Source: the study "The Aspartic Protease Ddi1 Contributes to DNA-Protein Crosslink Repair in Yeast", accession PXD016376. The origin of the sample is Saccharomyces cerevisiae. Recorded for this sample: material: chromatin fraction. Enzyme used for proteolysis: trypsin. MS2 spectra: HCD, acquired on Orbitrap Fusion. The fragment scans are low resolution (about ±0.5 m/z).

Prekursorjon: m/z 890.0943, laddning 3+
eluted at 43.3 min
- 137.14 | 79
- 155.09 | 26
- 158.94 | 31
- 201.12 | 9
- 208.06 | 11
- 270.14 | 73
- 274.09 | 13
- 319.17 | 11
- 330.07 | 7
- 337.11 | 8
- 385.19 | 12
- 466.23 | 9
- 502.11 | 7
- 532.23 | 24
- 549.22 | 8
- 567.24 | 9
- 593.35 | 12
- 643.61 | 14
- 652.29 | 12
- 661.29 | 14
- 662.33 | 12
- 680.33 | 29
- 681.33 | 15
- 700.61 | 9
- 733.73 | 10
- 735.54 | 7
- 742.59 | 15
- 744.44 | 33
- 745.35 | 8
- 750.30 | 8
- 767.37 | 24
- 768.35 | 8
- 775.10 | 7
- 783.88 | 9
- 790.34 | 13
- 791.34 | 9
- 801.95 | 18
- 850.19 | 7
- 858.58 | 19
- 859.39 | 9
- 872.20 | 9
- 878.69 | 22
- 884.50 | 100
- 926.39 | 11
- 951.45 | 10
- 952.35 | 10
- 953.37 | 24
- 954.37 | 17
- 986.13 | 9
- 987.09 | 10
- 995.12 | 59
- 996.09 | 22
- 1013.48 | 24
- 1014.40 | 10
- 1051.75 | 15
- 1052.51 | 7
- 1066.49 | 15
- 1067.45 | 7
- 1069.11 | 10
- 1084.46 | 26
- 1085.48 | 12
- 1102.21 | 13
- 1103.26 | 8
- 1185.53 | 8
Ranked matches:
- K[Label:13C(6)15N(2)]AEETISWLDSNTTASK[Label:13C(6)15N(2)]EEFDDK[Label:13C(6)15N(2)] (confidence 99%)
Mods: a heavy SILAC label on K1, a heavy SILAC label on K17 and a heavy SILAC label on K23 | Chemical formula: C95[13C]18H174N22[15N]6O45 | Error: -0.1 ppm | Intensity explained: 71% | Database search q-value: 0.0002 | Protein: Heat shock protein SSA1 (SSA1, P10591) | Protein's organism: Saccharomyces cerevisiae | Stretches of unproven order: K1-A2, S11-T13
Fragment matches: 137.14 [y1-H2O]; 155.09 [y1]; 158.94 [immonium W]; 208.06 [b2]; 270.14 [y2]; 319.17 [b3-H2O]; 337.11 [b3]; 385.19 [y3]; 466.23 [b4]; 532.23 [y4]; 549.22 [b5-H2O]; 567.24 [b5]; 593.35 [y10^2+]; 661.29 [y5]; 680.33 [b6]; 681.33 [b6 isotope]; 735.54 [y13-H2O^2+]; 742.59 [b13^2+]; 744.44 [y13^2+]; 750.30 [b7-NH3]; 767.37 [b7]; 768.35 [b7 isotope]; 783.88 [b14-H2O^2+]; 790.34 [y6]; 801.95 [y14^2+]; 858.58 [y15^2+]; 872.20 [b16^2+]; 926.39 [y7]; 951.45 [y16^2+]; 953.37 [b8]; 954.37 [b8 isotope]; 995.12 [y17^2+]; 1013.48 [y8]; 1014.40 [y8 isotope]; 1051.75 [y18^2+]; 1066.49 [b9]; 1069.11 [b19^2+]; 1084.46 [y9]; 1085.48 [y9 isotope]; 1102.21 [y19^2+]; 1185.53 [y10]